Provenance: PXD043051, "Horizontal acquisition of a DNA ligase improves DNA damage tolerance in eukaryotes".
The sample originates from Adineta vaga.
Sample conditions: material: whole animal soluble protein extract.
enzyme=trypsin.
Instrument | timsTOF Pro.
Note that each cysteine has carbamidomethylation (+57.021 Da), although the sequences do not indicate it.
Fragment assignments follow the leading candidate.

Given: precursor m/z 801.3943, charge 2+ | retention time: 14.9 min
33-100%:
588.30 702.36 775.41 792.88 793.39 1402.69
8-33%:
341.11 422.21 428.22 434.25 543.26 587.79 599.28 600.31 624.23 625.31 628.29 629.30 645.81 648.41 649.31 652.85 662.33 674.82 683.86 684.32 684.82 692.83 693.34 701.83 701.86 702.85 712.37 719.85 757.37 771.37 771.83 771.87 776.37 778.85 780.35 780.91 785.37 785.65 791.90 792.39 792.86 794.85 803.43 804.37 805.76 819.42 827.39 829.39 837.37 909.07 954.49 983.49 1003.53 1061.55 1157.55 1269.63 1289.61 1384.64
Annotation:
775.41 y7
1003.53 y9
587.79 y11(2+)
1289.61 y12
1402.69 y13
701.83 y13(2+)
428.22 b4
599.28 b6
712.37 b7
827.39 b8
1269.63 b12
1384.64 b13
692.83 b13(2+)
629.30 y6-18
757.37 y7-18
1157.55 y11-17
693.34 y13-17(2+)
684.32 b13-17(2+)
792.39 prec-18(2+)
792.88 prec-17(2+)
684.82 b13-17(2+)+i
Rank 1: AQIDNGIDKGEQS(+27.99)AK
Assignment confidence: probable, 90%
Modifications: formylation on S13 | Error: +3.0 ppm | Explained intensity: 32% | Cleavages seen: 8 of 14